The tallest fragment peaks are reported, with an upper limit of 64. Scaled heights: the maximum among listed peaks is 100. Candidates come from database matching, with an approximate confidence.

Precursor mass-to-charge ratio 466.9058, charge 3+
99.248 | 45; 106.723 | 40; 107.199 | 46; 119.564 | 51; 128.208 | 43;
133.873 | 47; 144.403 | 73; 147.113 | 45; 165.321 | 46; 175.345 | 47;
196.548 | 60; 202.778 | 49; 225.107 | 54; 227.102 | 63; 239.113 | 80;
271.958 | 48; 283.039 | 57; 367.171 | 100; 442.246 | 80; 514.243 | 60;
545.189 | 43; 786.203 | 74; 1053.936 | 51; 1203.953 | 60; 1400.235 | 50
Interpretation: THQFPSLSPEQK [fairly high, 90%]
Mass error: +1.2 ppm
Matched intensity: 20%
Bond coverage: 4 of 11
Protein: Fructose-bisphosphate aldolase B (aldob, P53447)
Protein positions: 2-13
Stretches of unproven order: T1-H2, P5-Q11
Peak identities:
- 147.113: y(1)
- 239.113: b(2)
- 367.171: b(3)
- 514.243: b(4)

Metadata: The sample was prepared from Sparus aurata. Protease used: trypsin. Tandem mass spectra were obtained on Q Exactive.